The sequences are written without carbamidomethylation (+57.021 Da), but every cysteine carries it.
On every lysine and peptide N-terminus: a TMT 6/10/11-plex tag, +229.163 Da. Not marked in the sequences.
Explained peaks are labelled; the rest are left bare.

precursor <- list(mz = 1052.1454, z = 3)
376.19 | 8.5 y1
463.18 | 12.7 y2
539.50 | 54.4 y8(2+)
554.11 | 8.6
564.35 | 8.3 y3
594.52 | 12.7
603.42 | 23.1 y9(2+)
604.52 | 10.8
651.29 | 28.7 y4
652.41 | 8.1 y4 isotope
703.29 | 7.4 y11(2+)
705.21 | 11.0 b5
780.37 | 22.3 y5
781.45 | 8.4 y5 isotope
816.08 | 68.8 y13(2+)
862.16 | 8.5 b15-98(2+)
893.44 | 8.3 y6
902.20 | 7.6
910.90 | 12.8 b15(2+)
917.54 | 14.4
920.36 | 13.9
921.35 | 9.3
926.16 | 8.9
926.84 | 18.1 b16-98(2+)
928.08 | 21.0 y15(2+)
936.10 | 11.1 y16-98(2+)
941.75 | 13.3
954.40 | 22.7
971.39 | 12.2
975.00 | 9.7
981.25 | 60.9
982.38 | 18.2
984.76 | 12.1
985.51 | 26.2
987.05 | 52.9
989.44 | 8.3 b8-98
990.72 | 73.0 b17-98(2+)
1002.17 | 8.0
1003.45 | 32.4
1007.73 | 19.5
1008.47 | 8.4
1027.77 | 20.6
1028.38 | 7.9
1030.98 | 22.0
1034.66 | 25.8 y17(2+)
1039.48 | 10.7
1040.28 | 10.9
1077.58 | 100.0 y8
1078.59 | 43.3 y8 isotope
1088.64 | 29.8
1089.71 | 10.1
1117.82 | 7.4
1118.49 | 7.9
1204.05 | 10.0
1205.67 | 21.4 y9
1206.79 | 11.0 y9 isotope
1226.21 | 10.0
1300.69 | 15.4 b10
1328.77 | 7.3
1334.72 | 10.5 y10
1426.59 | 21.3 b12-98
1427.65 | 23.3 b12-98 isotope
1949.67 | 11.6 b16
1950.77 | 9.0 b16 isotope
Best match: DTSATS[Phospho]QSVNGS[Phospho]PQAEQPSLESTSK
Confidence in the match: very low
Other candidates: DTSATSQS[Phospho]VNGS[Phospho]PQAEQPSLESTSK - very low; DTSAT[Phospho]SQSVNGS[Phospho]PQAEQPSLESTSK - very low; DTS[Phospho]ATSQSVNGS[Phospho]PQAEQPSLESTSK - very low
These differ only in where the modification sits.
Neutral mass: 3153.414 Da

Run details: The sample material stems from Homo sapiens. The sample: strain: HEK293T; material: cells; extract: phosphopeptide enrichment (Fe-NTA); fraction: 3. The proteins had been digested by trypsin. MS instrument: Orbitrap Fusion Lumos | fragmentation: CID. MS2 resolution: low (0.5 m/z tolerance).